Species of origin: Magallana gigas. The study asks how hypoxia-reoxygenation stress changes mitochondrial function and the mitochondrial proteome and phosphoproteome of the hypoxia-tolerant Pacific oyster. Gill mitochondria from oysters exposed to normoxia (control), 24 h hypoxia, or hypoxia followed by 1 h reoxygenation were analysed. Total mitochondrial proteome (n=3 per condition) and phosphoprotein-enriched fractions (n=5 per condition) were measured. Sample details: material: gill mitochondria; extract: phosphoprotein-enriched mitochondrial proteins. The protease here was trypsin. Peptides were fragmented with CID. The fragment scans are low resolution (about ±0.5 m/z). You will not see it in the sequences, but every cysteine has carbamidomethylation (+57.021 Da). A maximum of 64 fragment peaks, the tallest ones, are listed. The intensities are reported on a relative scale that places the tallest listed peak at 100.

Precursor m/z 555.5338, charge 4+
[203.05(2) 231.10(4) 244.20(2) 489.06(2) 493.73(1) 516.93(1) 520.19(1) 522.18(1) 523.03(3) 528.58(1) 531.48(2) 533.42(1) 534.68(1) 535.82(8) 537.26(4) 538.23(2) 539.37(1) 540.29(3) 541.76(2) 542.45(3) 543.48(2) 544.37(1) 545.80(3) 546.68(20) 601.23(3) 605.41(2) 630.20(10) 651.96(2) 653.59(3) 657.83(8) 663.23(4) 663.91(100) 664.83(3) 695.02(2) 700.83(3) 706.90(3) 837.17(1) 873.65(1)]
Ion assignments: {"b2": 231.10, "y18 3+": 601.23, "y6 or y19 3+": 630.20, "y20-H2O 3+": 657.83, "y20 3+": 663.91, "y21 3+": 706.90}
Best hit: TETSSSTTSKPRPASATVGEPK, 0.90
Mass error: -0.7 ppm
Bond coverage: 3 of 21
Observed mass: 2218.106 Da